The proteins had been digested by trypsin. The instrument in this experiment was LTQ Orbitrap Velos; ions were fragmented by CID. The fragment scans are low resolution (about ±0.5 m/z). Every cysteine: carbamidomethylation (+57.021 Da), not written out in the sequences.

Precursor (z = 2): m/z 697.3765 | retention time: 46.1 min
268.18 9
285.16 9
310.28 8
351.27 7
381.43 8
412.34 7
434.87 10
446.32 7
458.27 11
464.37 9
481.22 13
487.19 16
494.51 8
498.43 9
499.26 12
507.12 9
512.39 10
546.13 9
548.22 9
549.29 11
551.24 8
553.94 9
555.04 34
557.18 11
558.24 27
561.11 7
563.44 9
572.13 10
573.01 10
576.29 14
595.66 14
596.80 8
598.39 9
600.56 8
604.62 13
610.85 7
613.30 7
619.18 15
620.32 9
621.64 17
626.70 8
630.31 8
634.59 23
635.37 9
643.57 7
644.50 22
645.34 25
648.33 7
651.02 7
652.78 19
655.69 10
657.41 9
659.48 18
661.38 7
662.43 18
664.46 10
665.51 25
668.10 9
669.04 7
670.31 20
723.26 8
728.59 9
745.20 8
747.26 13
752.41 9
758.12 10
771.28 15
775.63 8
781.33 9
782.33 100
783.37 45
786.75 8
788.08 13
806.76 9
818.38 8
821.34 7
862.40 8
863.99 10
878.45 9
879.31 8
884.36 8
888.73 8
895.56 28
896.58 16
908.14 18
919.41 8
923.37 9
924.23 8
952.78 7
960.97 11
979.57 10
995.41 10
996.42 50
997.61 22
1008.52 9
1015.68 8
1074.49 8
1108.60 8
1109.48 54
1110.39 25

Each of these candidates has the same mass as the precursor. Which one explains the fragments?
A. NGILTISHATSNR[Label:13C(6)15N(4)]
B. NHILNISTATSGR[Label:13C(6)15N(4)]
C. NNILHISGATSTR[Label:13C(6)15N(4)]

A, which is NGILTISHATSNR[Label:13C(6)15N(4)]. The b and y ions that match come to 12 for A, 2 for B and 2 for C.

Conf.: secure, 99%
Ion assignments: 782.33 = y7; 1109.48 = y10; 996.42 = y9; 783.37 = y7+i; 555.04 = y10^2; 895.56 = y8; 558.24 = y5; 1110.39 = y10+i; 997.61 = y9+i; 487.19 = y4; 896.58 = y8+i; 481.22 = b5-18; 499.26 = b5; 1008.52 = b10; 285.16 = b3; 268.18 = b3-17; 818.38 = b8-18